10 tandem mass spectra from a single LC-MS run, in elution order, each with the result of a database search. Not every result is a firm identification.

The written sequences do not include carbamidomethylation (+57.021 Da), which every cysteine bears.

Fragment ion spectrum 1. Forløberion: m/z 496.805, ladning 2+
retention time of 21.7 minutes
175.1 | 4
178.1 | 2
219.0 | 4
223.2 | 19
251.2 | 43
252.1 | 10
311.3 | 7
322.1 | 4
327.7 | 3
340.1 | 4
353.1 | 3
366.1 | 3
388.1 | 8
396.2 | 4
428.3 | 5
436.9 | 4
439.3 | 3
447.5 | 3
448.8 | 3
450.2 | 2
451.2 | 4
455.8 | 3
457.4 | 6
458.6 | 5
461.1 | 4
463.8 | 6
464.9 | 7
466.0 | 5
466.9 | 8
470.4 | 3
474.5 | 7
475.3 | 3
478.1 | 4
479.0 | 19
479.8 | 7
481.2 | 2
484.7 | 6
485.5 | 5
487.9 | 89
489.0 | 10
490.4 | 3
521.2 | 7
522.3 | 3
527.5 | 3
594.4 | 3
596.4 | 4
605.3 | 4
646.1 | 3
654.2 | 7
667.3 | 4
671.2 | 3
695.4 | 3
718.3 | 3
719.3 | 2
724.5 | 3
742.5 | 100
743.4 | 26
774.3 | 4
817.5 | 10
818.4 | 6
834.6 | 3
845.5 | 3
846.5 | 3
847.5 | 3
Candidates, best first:
#1 HLPGAELKK | 55%
#2 something else | 45%
Matched peaks: 742.5 y7 | 487.9 precursor-H2O^2 | 251.2 b2 | 743.4 y7 13C | 223.2 a2 | 388.1 y3 | 605.3 b6 | 718.3 b7 | 724.5 y7-H2O

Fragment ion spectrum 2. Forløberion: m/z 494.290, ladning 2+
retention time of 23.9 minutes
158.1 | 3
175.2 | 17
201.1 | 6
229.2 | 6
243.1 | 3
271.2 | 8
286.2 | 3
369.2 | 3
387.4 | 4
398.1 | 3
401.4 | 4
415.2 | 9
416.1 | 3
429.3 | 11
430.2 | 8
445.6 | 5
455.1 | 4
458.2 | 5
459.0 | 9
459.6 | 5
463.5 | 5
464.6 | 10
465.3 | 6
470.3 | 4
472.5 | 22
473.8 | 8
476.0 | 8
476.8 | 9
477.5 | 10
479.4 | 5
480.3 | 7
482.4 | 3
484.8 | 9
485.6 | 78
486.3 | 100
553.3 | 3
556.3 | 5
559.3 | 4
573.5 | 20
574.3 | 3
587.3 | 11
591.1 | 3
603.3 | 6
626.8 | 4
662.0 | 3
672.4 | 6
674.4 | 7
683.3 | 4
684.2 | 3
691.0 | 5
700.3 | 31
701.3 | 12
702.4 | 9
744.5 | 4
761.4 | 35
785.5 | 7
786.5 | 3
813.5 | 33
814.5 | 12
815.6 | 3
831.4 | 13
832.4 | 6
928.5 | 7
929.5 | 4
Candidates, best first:
#1 REETAIIR | 95%
Matched peaks: 485.6 precursor-H2O^2 | 813.5 b7 | 700.3 b6 | 472.5 y4 | 573.5 y5 | 175.2 y1 | 831.4 y7 | 701.3 b6 13C | 587.3 b5 | 702.4 y6 | 415.2 b3 | 271.2 y2-NH3 | 785.5 a7 | 672.4 a6 | 832.4 y7 13C | 556.3 y5-NH3 | 401.4 y3 | 683.3 b6-NH3 | 559.3 a5 | 286.2 b2 | 158.1 y1-NH3 | 416.1 b3 13C | 574.3 y5 13C

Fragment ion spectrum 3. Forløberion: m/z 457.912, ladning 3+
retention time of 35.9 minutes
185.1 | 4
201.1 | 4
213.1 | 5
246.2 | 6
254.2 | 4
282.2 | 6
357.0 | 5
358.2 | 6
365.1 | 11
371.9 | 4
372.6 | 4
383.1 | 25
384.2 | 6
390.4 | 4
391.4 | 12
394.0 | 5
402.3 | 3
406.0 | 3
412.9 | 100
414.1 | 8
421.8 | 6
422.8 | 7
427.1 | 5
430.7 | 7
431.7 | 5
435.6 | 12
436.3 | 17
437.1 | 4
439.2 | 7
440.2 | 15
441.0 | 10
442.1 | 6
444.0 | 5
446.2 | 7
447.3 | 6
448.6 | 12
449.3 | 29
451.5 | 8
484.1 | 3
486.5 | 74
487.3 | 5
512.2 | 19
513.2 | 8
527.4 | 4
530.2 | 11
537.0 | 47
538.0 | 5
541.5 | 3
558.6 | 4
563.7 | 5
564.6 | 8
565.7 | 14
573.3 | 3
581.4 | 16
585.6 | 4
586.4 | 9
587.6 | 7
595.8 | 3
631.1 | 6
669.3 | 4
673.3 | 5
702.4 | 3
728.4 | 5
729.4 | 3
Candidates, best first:
#1 EAVTFGHPSGTLR | 90%
Matched peaks: 412.9 y8^2 | 486.5 y9^2 | 537.0 y10^2 | 383.1 b4-H2O | 391.4 y11^3 | 530.2 b5-H2O | 586.4 y11^2 | 446.2 y4 | 201.1 b2

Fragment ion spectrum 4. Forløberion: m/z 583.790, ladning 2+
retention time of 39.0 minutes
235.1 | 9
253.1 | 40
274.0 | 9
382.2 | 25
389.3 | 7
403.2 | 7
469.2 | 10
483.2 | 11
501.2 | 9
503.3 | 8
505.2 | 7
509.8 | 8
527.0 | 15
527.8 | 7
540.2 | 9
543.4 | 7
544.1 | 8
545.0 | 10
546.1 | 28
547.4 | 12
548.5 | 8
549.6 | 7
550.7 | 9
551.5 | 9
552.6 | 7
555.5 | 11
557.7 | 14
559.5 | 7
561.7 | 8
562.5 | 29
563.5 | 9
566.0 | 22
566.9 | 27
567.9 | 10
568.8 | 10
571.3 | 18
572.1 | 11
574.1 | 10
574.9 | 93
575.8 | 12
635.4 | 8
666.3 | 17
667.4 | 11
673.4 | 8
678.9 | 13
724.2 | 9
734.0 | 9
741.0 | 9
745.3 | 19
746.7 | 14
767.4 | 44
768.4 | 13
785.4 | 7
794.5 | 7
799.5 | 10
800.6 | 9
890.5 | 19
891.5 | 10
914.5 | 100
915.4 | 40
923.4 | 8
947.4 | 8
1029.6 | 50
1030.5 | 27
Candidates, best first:
#1 HDFTYNLTR | 99%
Matched peaks: 914.5 y7 | 574.9 precursor-H2O^2 | 1029.6 y8 | 767.4 y6 | 253.1 b2 | 915.4 y7 13C | 1030.5 y8 13C | 382.2 b3-H2O | 666.3 y5 | 768.4 y6 13C | 483.2 b4-H2O | 235.1 b2-H2O | 501.2 b4 | 503.3 y4 | 389.3 y3

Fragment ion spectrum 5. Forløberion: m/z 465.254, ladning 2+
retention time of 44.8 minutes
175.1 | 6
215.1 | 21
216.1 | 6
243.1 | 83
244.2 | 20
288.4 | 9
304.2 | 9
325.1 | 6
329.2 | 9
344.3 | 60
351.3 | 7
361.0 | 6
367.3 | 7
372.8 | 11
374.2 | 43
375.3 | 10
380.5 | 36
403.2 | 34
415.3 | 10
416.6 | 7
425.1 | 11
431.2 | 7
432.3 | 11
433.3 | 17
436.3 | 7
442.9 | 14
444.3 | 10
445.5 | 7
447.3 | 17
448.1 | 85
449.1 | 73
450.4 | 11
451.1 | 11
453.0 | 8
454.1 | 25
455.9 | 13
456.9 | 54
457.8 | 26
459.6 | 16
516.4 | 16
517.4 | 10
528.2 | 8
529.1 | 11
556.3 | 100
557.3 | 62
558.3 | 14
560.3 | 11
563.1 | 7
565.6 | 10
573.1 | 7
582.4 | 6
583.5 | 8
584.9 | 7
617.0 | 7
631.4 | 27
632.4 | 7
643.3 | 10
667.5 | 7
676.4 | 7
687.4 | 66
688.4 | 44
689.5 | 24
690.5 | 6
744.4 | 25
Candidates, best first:
#1 LEMPGNLR | 85%
#2 something else | 15%
Matched peaks: 556.3 y5 | 243.1 b2 | 687.4 y6 | 344.3 y6^2 | 374.2 b3 | 215.1 a2 | 375.3 b3 13C | 528.2 b5 | 175.1 y1

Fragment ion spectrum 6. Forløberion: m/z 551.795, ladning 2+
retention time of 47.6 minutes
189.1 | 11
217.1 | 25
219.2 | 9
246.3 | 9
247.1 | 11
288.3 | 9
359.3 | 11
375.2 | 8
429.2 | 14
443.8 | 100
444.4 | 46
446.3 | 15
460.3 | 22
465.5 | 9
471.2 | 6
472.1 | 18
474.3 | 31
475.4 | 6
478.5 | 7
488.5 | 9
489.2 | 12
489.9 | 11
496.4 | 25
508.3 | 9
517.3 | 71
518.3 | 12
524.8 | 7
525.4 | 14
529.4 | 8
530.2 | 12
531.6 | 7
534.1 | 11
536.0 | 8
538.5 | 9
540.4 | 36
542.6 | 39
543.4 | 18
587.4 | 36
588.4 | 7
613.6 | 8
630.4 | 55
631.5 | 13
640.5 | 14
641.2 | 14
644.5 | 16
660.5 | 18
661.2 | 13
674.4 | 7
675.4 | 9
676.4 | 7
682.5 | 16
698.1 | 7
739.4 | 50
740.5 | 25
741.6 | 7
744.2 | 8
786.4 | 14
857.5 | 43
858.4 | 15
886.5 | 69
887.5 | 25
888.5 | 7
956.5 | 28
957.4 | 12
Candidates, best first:
#1 SEFGWHLVK | 99%
Matched peaks: 443.8 y7^2 | 886.5 y7 | 739.4 y6 | 857.5 b7 | 542.6 precursor-H2O^2 | 956.5 b8 | 217.1 b2 | 496.4 y4 | 887.5 y7 13C | 740.5 y6 13C | 682.5 y5 | 858.4 b7 13C | 957.4 b8 13C | 359.3 y3 | 189.1 a2 | 246.3 y2 | 508.3 y8^2 | 744.2 b6

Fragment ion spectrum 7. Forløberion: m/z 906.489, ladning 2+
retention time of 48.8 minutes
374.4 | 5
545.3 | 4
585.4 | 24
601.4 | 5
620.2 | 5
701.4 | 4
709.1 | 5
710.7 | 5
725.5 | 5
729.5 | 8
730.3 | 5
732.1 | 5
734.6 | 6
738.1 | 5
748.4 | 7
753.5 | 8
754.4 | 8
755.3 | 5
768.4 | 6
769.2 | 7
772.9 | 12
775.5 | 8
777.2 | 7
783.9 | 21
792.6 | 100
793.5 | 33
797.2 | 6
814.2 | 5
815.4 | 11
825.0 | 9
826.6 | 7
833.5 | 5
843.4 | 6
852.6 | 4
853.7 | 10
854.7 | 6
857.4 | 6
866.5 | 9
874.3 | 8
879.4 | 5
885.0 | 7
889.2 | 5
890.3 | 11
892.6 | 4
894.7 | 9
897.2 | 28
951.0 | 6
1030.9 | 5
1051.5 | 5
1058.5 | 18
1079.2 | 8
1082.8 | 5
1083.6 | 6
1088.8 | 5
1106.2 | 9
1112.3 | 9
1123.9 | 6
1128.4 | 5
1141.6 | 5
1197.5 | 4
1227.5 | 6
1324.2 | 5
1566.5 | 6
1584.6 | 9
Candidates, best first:
#1 VQPYLQNNTPAPAIER selected as M+1 | 80%
#2 something else | 20%
Matched peaks: 792.6 y14^2 | 897.2 precursor-H2O^2 | 585.4 y5 | 1058.5 b9 | 815.4 a7 | 753.5 y7 | 729.5 b6 | 826.6 b7-NH3 | 843.4 b7 | 1082.8 y10 | 601.4 b5 | 701.4 a6

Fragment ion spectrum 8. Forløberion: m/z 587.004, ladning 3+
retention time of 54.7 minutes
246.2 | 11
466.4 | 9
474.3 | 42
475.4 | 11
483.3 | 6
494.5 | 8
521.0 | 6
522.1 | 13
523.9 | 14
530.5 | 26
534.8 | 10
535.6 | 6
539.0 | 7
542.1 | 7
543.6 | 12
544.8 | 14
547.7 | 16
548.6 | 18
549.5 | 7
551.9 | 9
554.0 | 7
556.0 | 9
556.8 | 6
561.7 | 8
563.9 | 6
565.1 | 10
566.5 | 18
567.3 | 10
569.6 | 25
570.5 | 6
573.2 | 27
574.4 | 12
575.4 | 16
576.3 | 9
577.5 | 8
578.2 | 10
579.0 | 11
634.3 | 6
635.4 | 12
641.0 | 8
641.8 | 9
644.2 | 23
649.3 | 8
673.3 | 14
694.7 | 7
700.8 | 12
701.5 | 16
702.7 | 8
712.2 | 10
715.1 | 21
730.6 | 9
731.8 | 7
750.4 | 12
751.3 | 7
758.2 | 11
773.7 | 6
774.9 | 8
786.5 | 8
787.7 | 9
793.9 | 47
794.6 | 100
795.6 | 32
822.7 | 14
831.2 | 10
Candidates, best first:
#1 TASAFRPELLSPAGTLK | 65%
#2 something else | 35%
Matched peaks: 793.9 y15^2 | 715.1 y13^2 | 673.3 y7 | 750.4 y14^2 or b15^2 | 786.5 y8 | 634.3 b6

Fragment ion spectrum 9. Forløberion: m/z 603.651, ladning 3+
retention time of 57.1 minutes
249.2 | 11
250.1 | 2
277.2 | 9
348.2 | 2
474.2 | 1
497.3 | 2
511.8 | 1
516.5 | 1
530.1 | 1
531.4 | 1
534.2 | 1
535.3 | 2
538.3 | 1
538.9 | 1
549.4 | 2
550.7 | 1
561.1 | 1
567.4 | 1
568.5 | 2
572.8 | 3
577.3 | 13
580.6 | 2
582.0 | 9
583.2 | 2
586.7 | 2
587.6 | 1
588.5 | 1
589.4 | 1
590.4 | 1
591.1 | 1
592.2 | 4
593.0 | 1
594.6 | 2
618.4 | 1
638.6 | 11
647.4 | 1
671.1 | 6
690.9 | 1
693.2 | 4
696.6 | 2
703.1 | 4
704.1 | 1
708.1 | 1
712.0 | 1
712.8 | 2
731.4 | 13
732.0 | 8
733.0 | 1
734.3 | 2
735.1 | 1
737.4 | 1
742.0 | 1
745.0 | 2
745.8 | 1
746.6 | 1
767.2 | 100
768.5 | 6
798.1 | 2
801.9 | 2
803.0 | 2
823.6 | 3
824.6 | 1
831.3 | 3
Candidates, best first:
#1 YLAGELSEEEFRPLR | 95%
Matched peaks: 767.2 y13^2 | 731.4 y12^2 | 638.6 y10^2 | 249.2 a2 | 582.0 y9^2 | 277.2 b2 | 703.1 y11^2 | 823.6 y14^2 | 572.8 y9-H2O^2

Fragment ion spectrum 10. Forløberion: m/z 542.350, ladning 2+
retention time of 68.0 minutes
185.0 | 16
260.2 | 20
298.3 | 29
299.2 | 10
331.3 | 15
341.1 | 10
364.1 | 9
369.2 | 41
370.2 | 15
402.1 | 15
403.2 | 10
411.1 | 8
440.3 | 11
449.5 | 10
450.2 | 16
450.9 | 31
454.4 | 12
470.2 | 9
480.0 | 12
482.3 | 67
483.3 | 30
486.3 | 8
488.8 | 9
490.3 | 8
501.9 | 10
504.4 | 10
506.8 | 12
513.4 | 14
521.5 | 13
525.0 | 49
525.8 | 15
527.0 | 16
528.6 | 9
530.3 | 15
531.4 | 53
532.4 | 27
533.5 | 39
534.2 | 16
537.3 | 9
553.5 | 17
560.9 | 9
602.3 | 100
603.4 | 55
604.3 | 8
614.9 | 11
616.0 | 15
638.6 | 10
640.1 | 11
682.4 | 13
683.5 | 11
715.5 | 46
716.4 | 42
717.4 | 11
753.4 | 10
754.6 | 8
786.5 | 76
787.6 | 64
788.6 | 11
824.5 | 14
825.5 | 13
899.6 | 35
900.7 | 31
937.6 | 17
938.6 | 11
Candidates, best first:
#1 ALLALVDQLK | 95%
Matched peaks: 602.3 y5 | 786.5 y7 | 482.3 b5 | 715.5 y6 | 369.2 b4 | 533.5 precursor-H2O^2 | 899.6 y8 | 483.3 b5 13C | 298.3 b3 | 260.2 y2 | 937.6 b9 | 185.0 b2 | 824.5 b8 | 454.4 a5 | 506.8 y9^2 | 938.6 b9 13C | 486.3 y4-NH3

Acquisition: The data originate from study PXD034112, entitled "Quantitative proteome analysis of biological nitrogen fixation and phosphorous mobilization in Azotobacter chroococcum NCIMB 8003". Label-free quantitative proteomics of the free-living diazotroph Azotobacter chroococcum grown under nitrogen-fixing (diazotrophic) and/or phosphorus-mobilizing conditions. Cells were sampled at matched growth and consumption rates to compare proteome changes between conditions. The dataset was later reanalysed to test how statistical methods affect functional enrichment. Cells washed in phosphate buffer, sonicated, proteins precipitated with 2D Clean-Up kit, resuspended in urea buffer; label-free LC-MS/MS on Orbitrap Fusion. Experimental condition: organism: Azotobacter chroococcum; strain: NCIMB 8003; material: cells. Digestion protease: trypsin. Run on Orbitrap Fusion, fragmented with CID. Expect fragment mass errors of up to 0.5 m/z.